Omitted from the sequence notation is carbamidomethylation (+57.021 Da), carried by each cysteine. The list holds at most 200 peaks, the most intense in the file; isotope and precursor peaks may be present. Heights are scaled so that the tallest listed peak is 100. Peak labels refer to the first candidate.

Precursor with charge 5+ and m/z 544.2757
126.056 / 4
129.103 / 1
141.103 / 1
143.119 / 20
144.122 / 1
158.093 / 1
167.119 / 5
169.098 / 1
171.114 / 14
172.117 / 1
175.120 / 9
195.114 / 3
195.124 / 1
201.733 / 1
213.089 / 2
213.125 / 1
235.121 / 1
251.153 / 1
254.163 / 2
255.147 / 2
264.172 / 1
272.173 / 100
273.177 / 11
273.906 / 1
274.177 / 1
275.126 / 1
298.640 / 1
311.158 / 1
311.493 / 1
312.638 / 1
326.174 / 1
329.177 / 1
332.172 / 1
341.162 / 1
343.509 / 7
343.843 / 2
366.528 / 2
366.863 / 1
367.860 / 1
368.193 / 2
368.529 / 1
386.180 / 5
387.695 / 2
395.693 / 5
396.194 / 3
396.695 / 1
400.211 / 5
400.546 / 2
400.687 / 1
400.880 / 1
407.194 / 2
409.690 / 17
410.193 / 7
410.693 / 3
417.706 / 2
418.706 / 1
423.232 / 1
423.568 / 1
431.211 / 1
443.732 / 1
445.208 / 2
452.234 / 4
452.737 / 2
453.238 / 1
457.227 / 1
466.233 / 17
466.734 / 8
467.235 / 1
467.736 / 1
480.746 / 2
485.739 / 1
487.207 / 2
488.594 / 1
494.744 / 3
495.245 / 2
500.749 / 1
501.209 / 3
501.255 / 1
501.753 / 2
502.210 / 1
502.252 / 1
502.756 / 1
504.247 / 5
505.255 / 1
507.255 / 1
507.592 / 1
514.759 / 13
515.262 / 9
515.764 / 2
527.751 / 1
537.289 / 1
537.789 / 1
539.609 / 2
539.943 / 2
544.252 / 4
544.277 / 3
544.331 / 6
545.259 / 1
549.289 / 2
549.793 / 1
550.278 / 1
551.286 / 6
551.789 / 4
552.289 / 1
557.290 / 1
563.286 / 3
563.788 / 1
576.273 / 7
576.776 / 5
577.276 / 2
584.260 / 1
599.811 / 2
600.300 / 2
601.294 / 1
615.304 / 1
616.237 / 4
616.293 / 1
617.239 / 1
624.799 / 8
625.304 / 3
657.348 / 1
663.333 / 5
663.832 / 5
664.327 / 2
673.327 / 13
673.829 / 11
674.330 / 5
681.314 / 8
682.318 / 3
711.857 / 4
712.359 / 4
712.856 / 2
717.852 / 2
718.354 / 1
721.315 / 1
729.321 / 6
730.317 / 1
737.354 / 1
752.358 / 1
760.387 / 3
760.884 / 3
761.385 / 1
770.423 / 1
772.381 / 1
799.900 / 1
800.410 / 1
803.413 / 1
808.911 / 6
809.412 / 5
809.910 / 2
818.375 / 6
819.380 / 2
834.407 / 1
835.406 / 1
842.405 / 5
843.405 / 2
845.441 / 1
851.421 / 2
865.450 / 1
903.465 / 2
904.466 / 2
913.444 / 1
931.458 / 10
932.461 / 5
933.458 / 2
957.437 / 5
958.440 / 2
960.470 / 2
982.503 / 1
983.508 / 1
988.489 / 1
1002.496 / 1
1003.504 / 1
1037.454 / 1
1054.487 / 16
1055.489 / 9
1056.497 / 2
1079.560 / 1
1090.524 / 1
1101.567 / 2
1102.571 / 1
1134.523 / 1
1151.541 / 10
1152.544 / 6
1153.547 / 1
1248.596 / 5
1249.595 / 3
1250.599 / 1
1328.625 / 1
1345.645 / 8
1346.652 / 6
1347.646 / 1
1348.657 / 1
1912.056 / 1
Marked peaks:
175.120,y1 +R
272.173,y2 +P
657.348,y5 +NRD
329.177,y5++
772.381,y6 +D
500.749,y8++ +LD
557.290,y9++ +I
663.333,y11++ +PD
711.857,y12++ +P
760.387,y13++ +P
507.255,y13+++
808.911,y14++ +P
539.609,y14+++
865.450,y15++ +L
171.114,b2 +VA
851.421,b8
988.489,b9 +H
494.744,b9++
1101.567,b10 +L
551.286,b10++
367.860,b10+++
599.811,b11++ +P
400.211,b11+++
158.093,y1-NH3
254.163,y2-H2O
255.147,y2-NH3
799.900,y14-H2O++
485.739,b9-H2O++
143.119,a2
544.277,p^5
141.103,int. AP-CO
167.119,int. PP-CO
169.098,int. AP
195.114,int. PP
213.089,int. PD
235.121,int. PH
251.153,int. HL
275.126,int. HH
326.174,int. PDI
332.172,int. PPH
386.180,int. DNR
407.194,int. PPPD
487.207,int. HPDH
501.209,int. DDNR
504.247,int. PPPPD
544.252,int. PPHPD
584.260,int. PHPDH
681.314,int. PPHPDH
144.122,a2 isotope
172.117,b2 isotope
273.177,y2 isotope
274.177,y2 2nd isotope
400.546,b11+++ isotope
400.880,b11+++ 2nd isotope
495.245,b9++ isotope
501.255,y8++ isotope
502.210,int. DDNR isotope
505.255,int. PPPPD isotope
507.592,y13+++ isotope
539.943,y14+++ isotope
545.259,int. PPHPD isotope
551.789,b10++ isotope
552.289,b10++ 2nd isotope
663.832,y11++ isotope
682.318,int. PPHPDH isotope
712.359,y12++ isotope
712.856,y12++ 2nd isotope
760.884,y13++ isotope
761.385,y13++ 2nd isotope
809.412,y14++ isotope
809.910,y14++ 2nd isotope
1102.571,b10 isotope
Candidate: VAPPHPDHHLPPPPDILDDNRDPR, probability 0.99
Formula: C120H181N37O36; Calculated mass: 2716.3470 Da; Matched intensity: 45%; Backbone bonds with an ion: 13 of 23; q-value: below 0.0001; Neutral mass: 2716.342 Da

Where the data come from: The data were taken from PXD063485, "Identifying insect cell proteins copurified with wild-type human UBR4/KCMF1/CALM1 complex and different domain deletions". The sample was taken from Trichoplusia ni. Recorded for this sample: strain: High Five cells; material: purified recombinant human UBR4/KCMF1/CALM1 complex with copurified insect proteins; extract: HisTrap affinity and size-exclusion purification. The protease here was trypsin. Spectra were recorded on Orbitrap Exploris 480 using HCD fragmentation.